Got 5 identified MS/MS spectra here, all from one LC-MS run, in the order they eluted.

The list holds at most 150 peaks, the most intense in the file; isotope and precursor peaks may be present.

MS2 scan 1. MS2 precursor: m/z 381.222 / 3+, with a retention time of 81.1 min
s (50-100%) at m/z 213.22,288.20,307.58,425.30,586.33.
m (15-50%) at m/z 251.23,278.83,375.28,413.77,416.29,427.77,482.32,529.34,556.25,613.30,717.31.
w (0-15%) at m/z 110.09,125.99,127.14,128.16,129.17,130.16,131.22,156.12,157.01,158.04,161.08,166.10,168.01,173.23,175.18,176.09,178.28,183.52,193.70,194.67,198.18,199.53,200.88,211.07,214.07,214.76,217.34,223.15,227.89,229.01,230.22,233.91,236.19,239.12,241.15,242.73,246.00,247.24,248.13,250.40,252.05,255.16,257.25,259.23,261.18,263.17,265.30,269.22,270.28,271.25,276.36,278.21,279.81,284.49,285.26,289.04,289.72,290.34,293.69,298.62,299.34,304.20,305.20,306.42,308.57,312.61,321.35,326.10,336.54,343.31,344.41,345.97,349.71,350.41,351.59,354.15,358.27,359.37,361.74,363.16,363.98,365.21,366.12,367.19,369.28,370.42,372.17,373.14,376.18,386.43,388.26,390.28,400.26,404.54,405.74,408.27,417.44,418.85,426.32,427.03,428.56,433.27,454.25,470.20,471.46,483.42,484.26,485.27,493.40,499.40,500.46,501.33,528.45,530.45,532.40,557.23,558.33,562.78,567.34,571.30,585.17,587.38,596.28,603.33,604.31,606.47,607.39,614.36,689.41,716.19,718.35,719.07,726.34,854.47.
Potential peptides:
1. (tmt)-WLGMHIR (prob. 99%)
Molecular formula: C50[13C]4H85N14[15N]O10S
Explained intensity: 64%
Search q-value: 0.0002
Protein: N-acetyl-D-glucosamine kinase (PAPYR_3371, A0ABQ8UPH5)
Assignments: 425.30: y3, 586.33: b3, 307.58: y5 2+, 213.22: y3 2+, 288.20: y2, 717.31: b4, 613.30: y5, 427.77: b5 2+, 556.25: y4, 375.28: precursor-H2O 3+, 529.34: b2, 416.29: b1, 278.83: y4 2+, 175.18: y1, 587.38: b3 isotope, 426.32: y3 isotope, 110.09: imm(H), 484.26: b6 2+, 614.36: y5 isotope, 726.34: y6, 718.35: b4 isotope, 557.23: y4 isotope, 530.45: b2 isotope, 417.44: b1 isotope

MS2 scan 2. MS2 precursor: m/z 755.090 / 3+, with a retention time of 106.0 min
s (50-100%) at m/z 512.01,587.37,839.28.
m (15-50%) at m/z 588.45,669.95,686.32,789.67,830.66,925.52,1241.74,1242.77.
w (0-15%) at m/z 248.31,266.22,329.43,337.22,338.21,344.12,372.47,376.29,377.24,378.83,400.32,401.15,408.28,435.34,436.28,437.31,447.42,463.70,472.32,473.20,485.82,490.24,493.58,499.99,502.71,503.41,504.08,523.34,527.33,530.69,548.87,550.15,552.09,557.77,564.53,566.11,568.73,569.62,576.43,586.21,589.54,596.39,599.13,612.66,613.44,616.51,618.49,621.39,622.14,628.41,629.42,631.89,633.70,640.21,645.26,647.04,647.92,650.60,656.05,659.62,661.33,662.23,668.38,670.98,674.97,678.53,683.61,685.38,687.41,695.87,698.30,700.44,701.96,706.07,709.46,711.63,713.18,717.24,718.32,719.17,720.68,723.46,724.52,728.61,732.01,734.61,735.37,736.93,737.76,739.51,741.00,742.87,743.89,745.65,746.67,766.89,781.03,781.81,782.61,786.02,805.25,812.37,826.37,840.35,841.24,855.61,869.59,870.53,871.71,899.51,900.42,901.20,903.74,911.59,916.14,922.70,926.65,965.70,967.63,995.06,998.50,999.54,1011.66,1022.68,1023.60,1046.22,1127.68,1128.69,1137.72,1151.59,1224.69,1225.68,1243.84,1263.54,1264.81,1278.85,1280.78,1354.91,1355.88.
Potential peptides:
1. (tmt)-VAPMQLEENPPAAVPNK(tmt) (prob. 99%)
Molecular formula: C95[13C]8H169N23[15N]2O29S
Explained intensity: 57%
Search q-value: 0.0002
Protein: Uncharacterized protein (PAPYR_2242, A0ABQ8UPX3)
Assignments: 587.37: y3, 512.01: y8 2+, 839.28: b14 2+, 789.67: b13 2+, 1241.74: b9, 588.45: y3 isotope, 1242.77: b9 isotope, 686.32: y4, 925.52: y7, 669.95: b10 2+, 1022.68: y8, 926.65: y7 isotope, 499.99: b7 2+, 376.29: y1, 621.39: b9 2+, 1023.60: y8 isotope, 564.53: b8 2+, 869.59: b6, 400.32: b2, 1127.68: b8, 1128.69: b8 isotope, 998.50: b7, 870.53: b6 isotope, 490.24: y2, 999.54: b7 isotope, 628.41: b4, 377.24: y1 isotope

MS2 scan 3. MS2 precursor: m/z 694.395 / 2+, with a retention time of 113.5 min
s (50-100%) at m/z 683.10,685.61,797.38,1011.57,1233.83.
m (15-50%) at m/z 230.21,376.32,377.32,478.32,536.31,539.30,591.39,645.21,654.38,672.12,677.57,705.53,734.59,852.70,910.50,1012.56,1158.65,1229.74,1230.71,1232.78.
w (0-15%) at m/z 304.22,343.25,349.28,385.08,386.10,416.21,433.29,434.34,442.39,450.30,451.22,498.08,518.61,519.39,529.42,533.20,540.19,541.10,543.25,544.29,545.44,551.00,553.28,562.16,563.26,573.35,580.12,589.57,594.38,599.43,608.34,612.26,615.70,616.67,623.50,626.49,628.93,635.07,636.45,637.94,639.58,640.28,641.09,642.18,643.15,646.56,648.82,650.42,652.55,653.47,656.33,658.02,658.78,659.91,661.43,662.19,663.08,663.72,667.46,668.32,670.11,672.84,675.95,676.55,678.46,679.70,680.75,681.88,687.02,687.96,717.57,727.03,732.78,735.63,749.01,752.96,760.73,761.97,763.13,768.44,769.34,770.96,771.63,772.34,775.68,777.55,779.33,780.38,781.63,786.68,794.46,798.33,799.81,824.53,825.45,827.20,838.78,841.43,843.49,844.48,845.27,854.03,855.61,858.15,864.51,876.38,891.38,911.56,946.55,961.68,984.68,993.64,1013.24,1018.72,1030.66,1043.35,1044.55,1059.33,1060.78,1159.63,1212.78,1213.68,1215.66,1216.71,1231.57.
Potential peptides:
1. (tmt)-FTLNFC(cam)K(tmt) (prob. 99%)
Molecular formula: C59[13C]8H104N12[15N]2O15S
Explained intensity: 28%
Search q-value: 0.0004
Protein: RNA helicase (PAPYR_702, A0ABQ8UW72)
Assignments: 685.61: precursor-H2O 2+, 1011.57: y6, 797.38: y4, 536.31: y2, 377.32: b1, 376.32: y1, 591.39: b3, 910.50: y5, 478.32: b2, 705.53: b4, 349.28: a1, 780.38: y4-NH3, 798.33: y4 isotope, 573.35: b3-H2O, 450.30: a2, 993.64: y6-H2O, 911.56: y5 isotope

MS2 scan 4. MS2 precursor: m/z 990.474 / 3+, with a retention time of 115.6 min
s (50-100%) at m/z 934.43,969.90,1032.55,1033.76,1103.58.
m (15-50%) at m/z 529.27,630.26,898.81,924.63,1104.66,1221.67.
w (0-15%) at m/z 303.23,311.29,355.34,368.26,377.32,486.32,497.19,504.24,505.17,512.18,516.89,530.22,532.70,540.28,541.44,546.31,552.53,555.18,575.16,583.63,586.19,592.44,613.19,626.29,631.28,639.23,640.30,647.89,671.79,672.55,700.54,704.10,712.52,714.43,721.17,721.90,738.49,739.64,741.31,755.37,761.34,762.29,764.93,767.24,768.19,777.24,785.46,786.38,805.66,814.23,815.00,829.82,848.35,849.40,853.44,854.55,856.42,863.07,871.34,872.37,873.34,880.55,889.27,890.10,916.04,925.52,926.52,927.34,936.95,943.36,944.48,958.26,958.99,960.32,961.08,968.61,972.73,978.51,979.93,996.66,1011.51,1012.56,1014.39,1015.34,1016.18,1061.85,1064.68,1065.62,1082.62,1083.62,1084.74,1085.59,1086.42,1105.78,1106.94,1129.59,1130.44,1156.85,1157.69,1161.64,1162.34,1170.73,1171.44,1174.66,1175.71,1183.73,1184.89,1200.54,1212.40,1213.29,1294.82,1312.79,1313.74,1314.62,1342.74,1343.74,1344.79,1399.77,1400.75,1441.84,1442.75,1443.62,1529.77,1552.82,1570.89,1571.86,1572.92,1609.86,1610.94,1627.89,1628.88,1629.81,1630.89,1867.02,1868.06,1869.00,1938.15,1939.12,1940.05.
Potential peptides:
1. (tmt)-FYVVDASATEEEGPAAAPSSMTPEQR (prob. 99%)
Molecular formula: C125[13C]4H198N31[15N]O46S
Explained intensity: 70%
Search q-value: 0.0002
Protein: E3 ubiquitin-protein ligase HERC2 (PAPYR_6903, A0ABQ8UH86)
Assignments: 1032.55: y9, 934.43: b16 2+, 969.90: b17 2+, 1103.58: y10, 898.81: b15 2+, 529.27: y4, 1104.66: y10 isotope, 924.63: b6, 630.26: y5, 700.54: y14 2+, 1570.89: b12, 1627.89: b13, 1628.88: b13 isotope, 1571.86: b12 isotope, 925.52: b6 isotope, 671.79: y13 2+, 1174.66: y11, 1082.62: b8, 738.49: b4, 1939.12: b17 isotope, 1312.79: b10, 530.22: y4 isotope, 1441.84: b11, 1083.62: b8 isotope, 1938.15: b17, 863.07: b14 2+, 1175.71: y11 isotope, 1342.74: y13, 1183.73: b9, 1011.51: b7, 1313.74: b10 isotope, 1868.06: b16 isotope, 853.44: b5, 1184.89: b9 isotope, 1867.02: b16, 848.35: y7, 631.28: y5 isotope, 1343.74: y13 isotope, 1442.75: b11 isotope, 1399.77: y14, 764.93: y15 2+, 739.64: b4 isotope, 1012.56: b7 isotope, 1064.68: b8-H2O, 761.34: y6, 1400.75: y14 isotope, 944.48: y18 2+, 303.23: y2, 1609.86: b13-H2O, 1085.59: y10-H2O, 540.28: b2, 1610.94: b13-H2O isotope, 849.40: y7 isotope, 1086.42: y10-H2O isotope, 762.29: y6 isotope, 1065.62: b8-H2O isotope

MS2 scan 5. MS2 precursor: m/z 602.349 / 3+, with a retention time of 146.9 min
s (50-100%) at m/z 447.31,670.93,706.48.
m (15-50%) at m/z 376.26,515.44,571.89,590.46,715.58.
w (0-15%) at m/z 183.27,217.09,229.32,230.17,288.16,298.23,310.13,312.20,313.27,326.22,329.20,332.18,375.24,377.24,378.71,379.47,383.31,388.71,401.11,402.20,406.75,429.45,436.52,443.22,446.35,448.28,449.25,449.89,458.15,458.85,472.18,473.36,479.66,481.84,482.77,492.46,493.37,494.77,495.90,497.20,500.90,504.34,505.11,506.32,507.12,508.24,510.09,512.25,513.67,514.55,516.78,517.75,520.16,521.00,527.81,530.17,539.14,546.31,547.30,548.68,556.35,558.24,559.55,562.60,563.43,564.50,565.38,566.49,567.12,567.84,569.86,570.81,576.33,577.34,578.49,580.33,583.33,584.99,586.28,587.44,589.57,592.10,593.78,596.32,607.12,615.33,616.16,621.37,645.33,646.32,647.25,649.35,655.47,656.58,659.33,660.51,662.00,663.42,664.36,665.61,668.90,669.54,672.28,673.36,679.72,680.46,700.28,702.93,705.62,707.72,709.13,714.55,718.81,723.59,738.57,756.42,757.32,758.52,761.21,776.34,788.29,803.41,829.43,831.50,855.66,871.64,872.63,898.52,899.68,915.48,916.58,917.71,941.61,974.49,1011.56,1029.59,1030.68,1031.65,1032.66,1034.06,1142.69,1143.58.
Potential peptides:
1. (tmt)-VEELESLLSEAK(tmt) (prob. 99%)
Molecular formula: C74[13C]8H139N15[15N]2O27
Explained intensity: 74%
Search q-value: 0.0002
Protein: Kinesin-like protein (PAPYR_725, A0ABQ8UVW2)
Assignments: 670.93: b10-H2O 2+, 706.48: b11-H2O 2+, 447.31: y2, 376.26: y1, 571.89: b8 2+, 715.58: b11 2+, 515.44: b7 2+, 448.28: y2 isotope, 506.32: b7-H2O 2+, 663.42: y4, 377.24: y1 isotope, 615.33: b9 2+, 576.33: y3, 1029.59: b7, 449.89: b6-H2O 2+, 458.85: b6 2+, 1030.68: b7 isotope, 898.52: b6-H2O, 916.58: b6, 829.43: b5, 758.52: y5-H2O, 664.36: y4 isotope, 577.34: y3 isotope, 917.71: b6 isotope, 899.68: b6-H2O isotope

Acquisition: The sample under study is from Paratrimastix pyriformis. The sample: material: cells; tmt channels: differential centrifugation subcellular fractions (LOPIT). Cleavage enzyme: trypsin. Acquisition details: instrument Orbitrap Fusion, fragmentation CID. Fragment tolerance: 0.5 m/z.